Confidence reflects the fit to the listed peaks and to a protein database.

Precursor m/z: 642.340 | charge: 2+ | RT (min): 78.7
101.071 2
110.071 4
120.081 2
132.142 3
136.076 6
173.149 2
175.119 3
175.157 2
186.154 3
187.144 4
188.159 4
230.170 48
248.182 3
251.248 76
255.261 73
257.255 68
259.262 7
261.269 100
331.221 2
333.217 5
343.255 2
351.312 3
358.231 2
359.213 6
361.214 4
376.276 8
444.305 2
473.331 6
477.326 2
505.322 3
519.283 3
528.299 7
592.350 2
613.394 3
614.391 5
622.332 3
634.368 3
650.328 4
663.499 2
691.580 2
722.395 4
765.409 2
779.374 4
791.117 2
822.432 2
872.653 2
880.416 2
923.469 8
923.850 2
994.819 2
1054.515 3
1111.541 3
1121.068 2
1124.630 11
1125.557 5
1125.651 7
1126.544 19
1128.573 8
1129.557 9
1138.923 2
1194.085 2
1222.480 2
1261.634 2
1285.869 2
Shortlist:
1. [TMT6plex]-MTGMEEK[TMT6plex] [very likely, 90%]
Formula: C48[13C]8H96N10[15N]2O17S2 | Calculated mass: 1282.6667 Da | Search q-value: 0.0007 | Protein match: Coiled-coil domain-containing protein 170 (MGAL_10B083858, A0A8B6BSQ3) | Observed mass: 1282.665 Da | Order not shown by the fragments: none
Fragment matches: 230.170 (whole tag) | 333.217 (a1) | 361.214 (b1) | 376.276 (y1) | 505.322 (y2) | 519.283 (b3) | 622.332 (a4) | 634.368 (y3) | 650.328 (b4) | 765.409 (y4) | 779.374 (b5) | 822.432 (y5) | 923.469 (y6)

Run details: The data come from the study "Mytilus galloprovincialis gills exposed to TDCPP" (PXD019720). Sample: Mytilus galloprovincialis. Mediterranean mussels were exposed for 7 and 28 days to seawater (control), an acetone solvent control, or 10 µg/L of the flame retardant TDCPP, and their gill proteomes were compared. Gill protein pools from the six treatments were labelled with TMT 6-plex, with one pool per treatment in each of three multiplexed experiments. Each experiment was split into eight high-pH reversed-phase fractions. Experimental condition: run type: fraction series; material: gills; mixed conditions: control, solvent control (acetone) and TDCPP 10 µg/L at 7 and 28 days; extract: high pH reversed-phase peptide fraction; fraction: fraction 4. Protein cleavage by trypsin. The experiment used LTQ Orbitrap Elite as its mass spectrometer.